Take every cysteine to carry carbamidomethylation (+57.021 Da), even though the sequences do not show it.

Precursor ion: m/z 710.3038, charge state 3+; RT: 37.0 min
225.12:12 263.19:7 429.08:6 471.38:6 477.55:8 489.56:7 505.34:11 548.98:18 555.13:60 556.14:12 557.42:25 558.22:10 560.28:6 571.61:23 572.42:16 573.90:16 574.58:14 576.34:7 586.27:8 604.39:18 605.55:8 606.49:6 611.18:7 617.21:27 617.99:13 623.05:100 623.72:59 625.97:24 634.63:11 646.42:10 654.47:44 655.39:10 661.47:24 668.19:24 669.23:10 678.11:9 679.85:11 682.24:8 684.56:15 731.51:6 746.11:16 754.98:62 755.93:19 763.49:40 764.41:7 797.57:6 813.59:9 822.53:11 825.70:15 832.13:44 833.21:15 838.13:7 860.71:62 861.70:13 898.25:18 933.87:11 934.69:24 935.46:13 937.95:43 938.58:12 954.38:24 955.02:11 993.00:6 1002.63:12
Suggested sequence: FDFGHW[+31.9898]GHCREYTSAAR - 90%
Modified residues: dioxidation on W6; Mass error: -3.5 ppm; Intensity explained: 43%; Cleavages seen: 12 of 16; Order not fixed by the main ion series: T13-R17
Marked peaks: [(263.19, "b2"), (477.55, "y8²⁺"), (505.34, "y5"), (555.13, "y13³⁺"), (557.42, "y9²⁺"), (586.27, "b5-H2O"), (604.39, "b5"), (605.55, "b5 M+1"), (623.05, "y15³⁺"), (625.97, "y10²⁺"), (654.47, "y11²⁺"), (661.47, "y16³⁺"), (668.19, "y6"), (669.23, "y6 M+1"), (731.51, "b11²⁺"), (763.49, "y12²⁺"), (797.57, "y7"), (832.13, "y13²⁺"), (860.71, "y14²⁺")]

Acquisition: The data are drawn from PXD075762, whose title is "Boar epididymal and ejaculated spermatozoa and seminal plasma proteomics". Organism: Sus scrofa domesticus. SDS protein extraction, SDS-PAGE (4-20%) cut into 20 bands, in-gel digestion, C18 zip-tip cleanup; nanoLC (PepMap C18 50 cm, 90 min gradient) on LTQ Orbitrap Velos, positive DDA top-20 CID. The sample: strain: Pietrain; material: ejaculated spermatozoa; health: mature fertile; fraction: gel band 19; extract: SDS extraction, SDS-PAGE in-gel tryptic digest. Digestion protease: trypsin. Precursors were fragmented using CID; instrument: LTQ Orbitrap Velos. MS2 resolution: low (0.5 m/z tolerance).